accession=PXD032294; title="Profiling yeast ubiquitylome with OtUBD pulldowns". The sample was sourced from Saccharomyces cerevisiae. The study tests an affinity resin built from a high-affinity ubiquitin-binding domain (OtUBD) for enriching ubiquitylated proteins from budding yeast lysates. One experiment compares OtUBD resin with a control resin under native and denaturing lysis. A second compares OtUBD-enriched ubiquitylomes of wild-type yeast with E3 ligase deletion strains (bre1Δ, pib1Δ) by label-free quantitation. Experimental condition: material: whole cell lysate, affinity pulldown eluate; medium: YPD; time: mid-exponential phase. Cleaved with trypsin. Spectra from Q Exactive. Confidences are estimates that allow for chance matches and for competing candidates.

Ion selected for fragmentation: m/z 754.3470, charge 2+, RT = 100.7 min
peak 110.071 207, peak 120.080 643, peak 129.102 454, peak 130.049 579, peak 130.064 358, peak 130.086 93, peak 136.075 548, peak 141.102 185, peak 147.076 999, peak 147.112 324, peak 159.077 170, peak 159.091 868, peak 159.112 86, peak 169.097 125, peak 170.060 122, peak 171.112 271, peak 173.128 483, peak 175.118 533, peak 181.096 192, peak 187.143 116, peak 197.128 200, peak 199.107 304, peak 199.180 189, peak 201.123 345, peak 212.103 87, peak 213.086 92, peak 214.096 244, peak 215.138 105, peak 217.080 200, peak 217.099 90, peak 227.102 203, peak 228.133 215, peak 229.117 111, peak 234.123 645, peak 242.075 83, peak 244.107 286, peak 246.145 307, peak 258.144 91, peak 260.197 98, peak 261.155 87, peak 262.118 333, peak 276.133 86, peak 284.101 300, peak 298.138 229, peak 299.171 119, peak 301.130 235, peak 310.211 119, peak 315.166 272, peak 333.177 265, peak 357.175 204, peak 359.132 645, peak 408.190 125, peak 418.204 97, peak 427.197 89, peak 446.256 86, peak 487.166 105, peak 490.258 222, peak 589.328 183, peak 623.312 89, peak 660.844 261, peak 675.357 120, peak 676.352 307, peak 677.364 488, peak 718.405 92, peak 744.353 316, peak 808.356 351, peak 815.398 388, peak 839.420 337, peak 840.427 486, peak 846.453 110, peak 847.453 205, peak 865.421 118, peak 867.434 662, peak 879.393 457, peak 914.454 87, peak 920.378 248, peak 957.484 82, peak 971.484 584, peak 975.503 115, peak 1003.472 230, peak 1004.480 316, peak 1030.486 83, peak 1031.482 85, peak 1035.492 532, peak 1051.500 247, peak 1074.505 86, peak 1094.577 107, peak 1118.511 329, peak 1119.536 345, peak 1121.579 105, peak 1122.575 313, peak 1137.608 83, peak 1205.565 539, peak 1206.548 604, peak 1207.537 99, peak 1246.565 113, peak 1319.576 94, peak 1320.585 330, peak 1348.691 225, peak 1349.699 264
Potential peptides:
- NFSEYPFYAQNK (0.90)
Mods: none
Error: +1.0 ppm
Source protein: Probable DNA-binding protein SNT1 (SNT1, P25357)
Taxon: Saccharomyces cerevisiae
Order taken from the database: N1-F2, S3-E4, P6-F7, Y8-Q10
Identified fragments:
- y1+, 147.112
- y2+, 261.155
- y5+, 623.312
- y7+, 867.434
- y8+, 1030.486
- y10+, 1246.565
- b2+, 262.118
- y1-H2O+, 129.102
- y1-NH3+, 130.086
- b2-H2O+, 244.107
- a2+, 234.123
- immonium F, 120.080
- immonium Y, 136.075
- y8+ isotope, 1031.482